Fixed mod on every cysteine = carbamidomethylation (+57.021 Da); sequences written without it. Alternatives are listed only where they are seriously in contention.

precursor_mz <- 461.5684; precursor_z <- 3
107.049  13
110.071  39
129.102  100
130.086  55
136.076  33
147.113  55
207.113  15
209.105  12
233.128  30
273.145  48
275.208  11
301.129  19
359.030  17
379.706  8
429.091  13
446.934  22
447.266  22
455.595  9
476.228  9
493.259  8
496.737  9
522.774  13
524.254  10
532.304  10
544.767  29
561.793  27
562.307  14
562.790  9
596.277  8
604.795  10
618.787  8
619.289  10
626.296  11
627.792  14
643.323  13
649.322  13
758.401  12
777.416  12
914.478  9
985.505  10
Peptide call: PYHAHKEEMIK
Match probability: 0.99
Molecular formula: C62H95N17O17S; Theoretical neutral mass: 1381.6813 Da; Precursor mass error: +1.5 ppm; Protein match: Cytokine-like nuclear factor N-PAC (GLYR1, Q49A26); Protein's organism: Homo sapiens; Order not fixed by the main ion series: M9-I10
Peak identities:
  147.113 y1
  649.322 y5
  777.416 y6
  914.478 y7
  985.505 y8
  493.259 y8^2+
  561.793 y9^2+
  643.323 y10^2+
  496.737 b8^2+
  618.787 b10^2+
  129.102 y1-H2O
  130.086 y1-NH3
  233.128 a2
  209.105 int. HA
  301.129 int. YH
  110.071 Imm-H
  136.076 Imm-Y
  619.289 b10^2+ M+1

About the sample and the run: Sample from Homo sapiens. Sample details: strain: U2OS; treatment: untreated; time: 0 h; extract: His10-SUMO-2 conjugate purification (denaturing). Protease for the digest: trypsin. Fragmentation method: HCD.